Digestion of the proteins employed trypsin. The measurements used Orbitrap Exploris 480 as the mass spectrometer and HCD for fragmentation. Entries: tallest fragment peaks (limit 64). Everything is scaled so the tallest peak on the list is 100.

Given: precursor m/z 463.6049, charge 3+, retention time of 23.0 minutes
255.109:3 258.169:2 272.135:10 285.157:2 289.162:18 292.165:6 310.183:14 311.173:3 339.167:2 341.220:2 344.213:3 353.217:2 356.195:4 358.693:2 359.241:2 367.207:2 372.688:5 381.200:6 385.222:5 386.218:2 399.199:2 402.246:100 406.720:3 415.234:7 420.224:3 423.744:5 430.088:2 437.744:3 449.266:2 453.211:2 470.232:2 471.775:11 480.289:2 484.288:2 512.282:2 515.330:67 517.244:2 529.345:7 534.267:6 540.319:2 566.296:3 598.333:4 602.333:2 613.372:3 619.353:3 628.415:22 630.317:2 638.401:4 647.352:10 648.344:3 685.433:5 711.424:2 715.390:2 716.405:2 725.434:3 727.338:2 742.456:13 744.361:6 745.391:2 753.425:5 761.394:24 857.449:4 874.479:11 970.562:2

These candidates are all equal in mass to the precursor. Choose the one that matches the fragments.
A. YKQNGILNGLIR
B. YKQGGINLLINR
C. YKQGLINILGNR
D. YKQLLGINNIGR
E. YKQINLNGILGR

Select B (YKQGGINLLINR). Totals of matched b and y ions: 5 for A, 15 for B, 4 for C, 3 for D and 9 for E.

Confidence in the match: 99%
Fragment matches:
y(2): 289.16
y(3): 402.25
y(4): 515.33
y(4)^2+: 258.17
y(5): 628.42
y(6): 742.46
y(11)^2+: 613.37
b(2): 292.17
b(3): 420.22
b(5): 534.27
b(6): 647.35
b(7): 761.39
b(7)^2+: 381.20
b(8): 874.48
b(8)^2+: 437.74
y(2)-17: 272.14
y(3)-17: 385.22
y(6)-17: 725.43
b(5)-17: 517.24
b(7)-17: 744.36
b(7)-17^2+: 372.69
b(8)-17: 857.45
a(6): 619.35
int GIN: 285.16
int INL: 341.22
int QGGI: 356.20